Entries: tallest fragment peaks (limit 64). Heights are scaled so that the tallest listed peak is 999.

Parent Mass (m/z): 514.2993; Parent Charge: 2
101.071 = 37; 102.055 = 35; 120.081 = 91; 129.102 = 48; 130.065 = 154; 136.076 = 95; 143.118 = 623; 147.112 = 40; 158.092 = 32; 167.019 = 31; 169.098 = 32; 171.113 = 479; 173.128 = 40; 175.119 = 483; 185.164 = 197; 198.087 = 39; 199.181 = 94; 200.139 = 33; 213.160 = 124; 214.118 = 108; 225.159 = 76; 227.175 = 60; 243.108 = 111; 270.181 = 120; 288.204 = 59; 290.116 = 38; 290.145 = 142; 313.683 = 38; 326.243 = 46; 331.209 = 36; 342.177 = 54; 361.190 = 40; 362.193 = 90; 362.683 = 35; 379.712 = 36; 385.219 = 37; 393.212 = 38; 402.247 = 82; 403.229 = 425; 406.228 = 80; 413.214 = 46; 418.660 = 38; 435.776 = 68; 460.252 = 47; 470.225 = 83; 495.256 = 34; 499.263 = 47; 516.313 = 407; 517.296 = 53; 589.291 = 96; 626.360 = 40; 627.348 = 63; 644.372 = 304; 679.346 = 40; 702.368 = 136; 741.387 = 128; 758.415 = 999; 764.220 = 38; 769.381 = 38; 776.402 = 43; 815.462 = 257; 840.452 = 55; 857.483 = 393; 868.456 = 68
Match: GLVNQIIDR [99%]
Modified residues: none; Formula: C44H78N14O14; Intensity explained: 70%; Bond coverage: 7 of 8; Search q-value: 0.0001; Protein's organism: Marchantia polymorpha; Residues the ladder does not order: G1-L2
Peak assignments: Imm-Q = 101.07; a2 = 143.12; y1-NH3 = 158.09; b2 = 171.11; y1 = 175.12; internal LV-CO = 185.16; internal II-CO = 199.18; internal LV = 213.16; internal VN = 214.12; internal II = 227.18; internal NQ = 243.11; b3 = 270.18; y2 = 290.15; y5-H2O++ = 313.68; internal VNQ = 342.18; y6++ = 379.71; y3-H2O = 385.22; y3 = 403.23; b5-NH3 = 495.26; y4 = 516.31; y5-H2O = 626.36; y5-NH3 = 627.35; y5 = 644.37; y6-NH3 = 741.39; y6 = 758.42; y7-NH3 = 840.45; y7 = 857.48

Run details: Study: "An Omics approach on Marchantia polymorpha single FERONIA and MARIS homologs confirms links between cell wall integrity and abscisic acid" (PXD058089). Species of origin: Marchantia polymorpha. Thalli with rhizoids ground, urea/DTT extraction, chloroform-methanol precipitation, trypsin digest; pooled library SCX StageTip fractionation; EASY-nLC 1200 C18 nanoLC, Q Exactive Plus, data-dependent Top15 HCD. Sample details: run type: fraction series; material: thallus with rhizoids; pooled conditions: Tak-1, Tak-2, Mpfer-1, Mpmri-1; extract: strong cation exchange fractionation; fraction: SCX fraction 7. Enzyme used for proteolysis: trypsin. Mass spectrometer Q Exactive Plus, fragmentation HCD.